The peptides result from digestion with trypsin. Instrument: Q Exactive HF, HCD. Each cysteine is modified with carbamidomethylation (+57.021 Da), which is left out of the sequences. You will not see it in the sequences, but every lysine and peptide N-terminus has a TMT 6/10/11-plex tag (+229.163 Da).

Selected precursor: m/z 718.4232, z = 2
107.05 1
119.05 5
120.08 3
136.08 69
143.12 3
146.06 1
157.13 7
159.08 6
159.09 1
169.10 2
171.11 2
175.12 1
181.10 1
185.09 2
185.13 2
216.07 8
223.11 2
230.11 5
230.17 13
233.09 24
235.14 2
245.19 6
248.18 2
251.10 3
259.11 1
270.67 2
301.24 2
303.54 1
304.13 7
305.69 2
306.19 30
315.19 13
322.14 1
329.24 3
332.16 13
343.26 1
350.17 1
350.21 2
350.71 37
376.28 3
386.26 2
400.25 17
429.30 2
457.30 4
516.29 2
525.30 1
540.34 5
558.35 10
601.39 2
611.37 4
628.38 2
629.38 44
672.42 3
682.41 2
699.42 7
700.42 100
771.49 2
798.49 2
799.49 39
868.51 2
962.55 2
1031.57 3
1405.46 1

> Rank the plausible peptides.
VGATAAVYSAAIL
Conf.: 99%

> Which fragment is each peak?
* 136.08 = immonium Y
* 143.12 = int(AV-CO)
* 157.13 = int(AI-CO)
* 159.08 = int(SA)
* 171.11 = int(AV)
* 185.13 = int(AI)
* 223.11 = int(YS-CO)
* 230.11 = int(GAT)
* 230.17 = intact tag
* 233.09 = int(YS-H2O)
* 245.19 = y2
* 251.10 = int(YS)
* 301.24 = a1
* 304.13 = int(YSA-H2O)
* 322.14 = int(YSA)
* 329.24 = b1
* 332.16 = int(VYS-H2O)
* 350.17 = int(VYS)
* 386.26 = b2
* 429.30 = a3
* 457.30 = b3
* 540.34 = b4-H2O
* 558.35 = b4
* 601.39 = a5
* 611.37 = b5-H2O
* 629.38 = b5
* 672.42 = a6
* 682.41 = b6-H2O
* 700.42 = b6
* 771.49 = a7
* 799.49 = b7
* 962.55 = b8
* 1031.57 = b9-H2O

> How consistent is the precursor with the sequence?
Theory gives m/z 718.4215; the error is then +2.3 ppm.

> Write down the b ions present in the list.
b1, b2, b3, b4, b5, b6, b7 and b8.

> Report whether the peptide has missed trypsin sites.
It has none.

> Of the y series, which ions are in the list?
y2.